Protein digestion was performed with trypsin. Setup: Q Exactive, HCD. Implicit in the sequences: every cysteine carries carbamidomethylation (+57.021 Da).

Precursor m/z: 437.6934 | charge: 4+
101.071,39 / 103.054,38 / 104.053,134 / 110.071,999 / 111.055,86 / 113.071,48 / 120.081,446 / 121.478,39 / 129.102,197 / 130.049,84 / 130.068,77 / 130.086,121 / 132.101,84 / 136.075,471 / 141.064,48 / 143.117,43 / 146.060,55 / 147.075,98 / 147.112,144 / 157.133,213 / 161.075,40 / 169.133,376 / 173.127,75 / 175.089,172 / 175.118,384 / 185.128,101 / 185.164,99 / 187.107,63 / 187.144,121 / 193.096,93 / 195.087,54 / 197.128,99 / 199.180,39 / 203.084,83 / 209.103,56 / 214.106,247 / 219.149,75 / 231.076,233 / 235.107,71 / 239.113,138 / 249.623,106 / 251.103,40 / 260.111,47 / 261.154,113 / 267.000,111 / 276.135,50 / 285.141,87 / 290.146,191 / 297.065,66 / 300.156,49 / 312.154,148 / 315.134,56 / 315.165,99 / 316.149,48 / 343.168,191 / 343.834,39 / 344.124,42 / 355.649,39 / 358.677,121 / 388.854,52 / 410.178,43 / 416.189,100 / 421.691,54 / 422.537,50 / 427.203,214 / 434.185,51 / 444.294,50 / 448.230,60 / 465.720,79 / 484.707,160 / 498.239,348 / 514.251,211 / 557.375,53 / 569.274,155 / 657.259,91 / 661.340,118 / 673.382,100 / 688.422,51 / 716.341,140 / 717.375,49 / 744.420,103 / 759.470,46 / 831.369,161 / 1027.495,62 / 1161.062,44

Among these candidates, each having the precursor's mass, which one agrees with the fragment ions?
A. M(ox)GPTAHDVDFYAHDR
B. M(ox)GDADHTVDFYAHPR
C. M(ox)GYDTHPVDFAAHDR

Choice C (M(ox)GYDTHPVDFAAHDR).

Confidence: 0.99
Explained peaks:
175.118 → y1+
290.146 → y2+
427.203 → y3+
214.106 → y3++
498.239 → y4+
249.623 → y4++
569.274 → y5+
285.141 → y5++
716.341 → y6+
358.677 → y6++
831.369 → y7+
416.189 → y7++
465.720 → y8++
1027.495 → y9+
514.251 → y9++
343.168 → y9+++
388.854 → y10+++
422.537 → y11+++
410.178 → y3-NH3+
276.135 → y5-H2O++
141.064 → b2-CH4SO+
657.259 → b6-CH4SO+
421.691 → precursor-CH4SO++++
169.133 → PV-CO internal
197.128 → PV internal
209.103 → AH internal
239.113 → TH internal
312.154 → PVD internal
104.053 → imm M
110.071 → imm H
120.081 → imm F
136.075 → imm Y